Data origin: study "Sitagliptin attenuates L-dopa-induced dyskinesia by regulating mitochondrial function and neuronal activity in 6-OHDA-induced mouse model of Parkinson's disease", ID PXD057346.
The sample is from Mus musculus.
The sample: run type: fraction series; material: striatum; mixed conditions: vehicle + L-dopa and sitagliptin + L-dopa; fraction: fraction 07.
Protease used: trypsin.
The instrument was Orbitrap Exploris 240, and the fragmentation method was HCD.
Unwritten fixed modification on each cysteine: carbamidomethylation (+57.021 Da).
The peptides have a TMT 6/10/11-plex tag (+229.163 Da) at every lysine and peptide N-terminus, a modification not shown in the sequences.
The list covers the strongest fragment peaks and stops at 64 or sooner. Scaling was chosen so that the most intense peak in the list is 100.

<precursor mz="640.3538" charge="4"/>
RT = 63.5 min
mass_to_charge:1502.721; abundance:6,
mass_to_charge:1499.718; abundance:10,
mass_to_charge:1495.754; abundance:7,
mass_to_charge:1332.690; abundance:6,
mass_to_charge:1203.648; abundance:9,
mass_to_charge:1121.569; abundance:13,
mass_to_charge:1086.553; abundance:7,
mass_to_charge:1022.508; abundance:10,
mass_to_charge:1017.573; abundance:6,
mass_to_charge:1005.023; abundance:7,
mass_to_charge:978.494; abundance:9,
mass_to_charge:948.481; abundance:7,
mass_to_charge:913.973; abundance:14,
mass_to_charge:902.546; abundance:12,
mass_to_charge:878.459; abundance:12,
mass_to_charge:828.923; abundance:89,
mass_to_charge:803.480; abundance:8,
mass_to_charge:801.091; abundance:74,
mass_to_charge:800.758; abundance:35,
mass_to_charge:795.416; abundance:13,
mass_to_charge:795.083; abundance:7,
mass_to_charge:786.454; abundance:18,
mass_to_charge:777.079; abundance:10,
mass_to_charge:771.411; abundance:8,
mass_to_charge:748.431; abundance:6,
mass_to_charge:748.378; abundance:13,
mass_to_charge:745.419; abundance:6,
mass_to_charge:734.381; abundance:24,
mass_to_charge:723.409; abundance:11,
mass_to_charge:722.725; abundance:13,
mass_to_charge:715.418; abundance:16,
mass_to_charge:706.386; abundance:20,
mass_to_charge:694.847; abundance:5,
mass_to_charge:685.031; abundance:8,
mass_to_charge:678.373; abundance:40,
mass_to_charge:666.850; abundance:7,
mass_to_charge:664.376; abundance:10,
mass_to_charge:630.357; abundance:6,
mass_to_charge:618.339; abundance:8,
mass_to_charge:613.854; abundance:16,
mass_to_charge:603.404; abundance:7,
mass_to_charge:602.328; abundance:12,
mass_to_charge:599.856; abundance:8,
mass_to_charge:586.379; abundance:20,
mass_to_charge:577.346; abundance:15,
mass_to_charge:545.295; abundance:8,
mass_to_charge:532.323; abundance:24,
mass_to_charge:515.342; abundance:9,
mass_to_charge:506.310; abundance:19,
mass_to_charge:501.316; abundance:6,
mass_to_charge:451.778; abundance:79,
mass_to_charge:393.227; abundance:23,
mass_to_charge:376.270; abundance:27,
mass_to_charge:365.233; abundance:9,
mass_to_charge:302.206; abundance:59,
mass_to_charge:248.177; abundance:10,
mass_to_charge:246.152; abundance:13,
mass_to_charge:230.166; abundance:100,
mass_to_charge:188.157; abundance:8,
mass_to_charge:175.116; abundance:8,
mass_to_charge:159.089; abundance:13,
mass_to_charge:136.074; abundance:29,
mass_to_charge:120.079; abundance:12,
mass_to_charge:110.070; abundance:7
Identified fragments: y1+ +K at 376.270, y3+ +AR at 603.404, y3++ at 302.206, y5+ +AE at 803.480, y6+ +V at 902.546, y6++ at 451.778, y7+ +D at 1017.573, y8+ +W at 1203.648, y8++ at 602.328, y9+ +E at 1332.690, y9++ at 666.850, y10+ +Y at 1495.754, y10++ at 748.378, y11+++ +K at 618.339, y13+++ +AE at 685.031, y14+++ +L at 722.725, b1+ +Y at 393.227, b2+ +L at 506.310, b3+ +A at 577.346, b4+ +E at 706.386, b5++ +K at 532.323, b6++ +Y at 613.854, b7++ +E at 678.373, b8++ +W at 771.411, b9++ +D at 828.923, b10++ +V at 878.459, b11++ +A at 913.973, b12++ +E at 978.494, y2-NH3+ at 515.342, y3-NH3+ at 586.379, y4-NH3+ at 715.418, y5-NH3+ at 786.454, a1+ at 365.233, Imm-Y at 136.074, Imm-W at 159.089, cleaved tag at 230.166
Putative IDs: {"YLAEKYEWDVAEARK": "99%"}
Error: -11.2 ppm
Cleavages seen: 13 of 14
Stretches of unproven order: A13-R14